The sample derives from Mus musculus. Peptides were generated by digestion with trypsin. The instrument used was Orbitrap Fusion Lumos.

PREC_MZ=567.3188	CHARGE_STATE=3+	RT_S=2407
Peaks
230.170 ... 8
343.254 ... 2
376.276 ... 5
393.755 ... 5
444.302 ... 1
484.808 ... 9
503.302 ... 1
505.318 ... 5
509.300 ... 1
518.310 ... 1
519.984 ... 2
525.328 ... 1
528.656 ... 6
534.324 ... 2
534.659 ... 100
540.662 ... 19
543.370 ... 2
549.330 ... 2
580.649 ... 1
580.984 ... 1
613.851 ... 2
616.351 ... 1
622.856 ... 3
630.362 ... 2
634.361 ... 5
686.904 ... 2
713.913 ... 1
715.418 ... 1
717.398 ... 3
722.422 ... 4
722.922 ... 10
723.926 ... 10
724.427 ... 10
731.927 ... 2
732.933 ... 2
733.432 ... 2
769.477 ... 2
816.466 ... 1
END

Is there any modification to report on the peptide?
Yes - a TMT 6/10/11-plex tag on the N-terminus, phosphorylation on T7 and a TMT 6/10/11-plex tag on K10.

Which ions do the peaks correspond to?
376.276 y1, 505.318 y2, 634.361 y3, 343.254 b1, 444.302 b2, 543.370 b3, 393.755 b5^2, 616.351 y3-18, 717.398 y4-98, 816.466 y5-98, 630.362 y9-98^2, 769.477 b5-17, 484.808 b7-98^2, 549.330 b8-98^2, 613.851 b9-98^2, 534.659 precursor-98^3, 230.170 whole tag

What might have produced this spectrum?
(tmt)-LTVSRVT(ph)EEK(tmt)
Probability correct: 0.98
Not ruled out: none close

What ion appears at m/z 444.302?
m/z 444.302, ion b2, the first 2 residues (LT), charge 1+.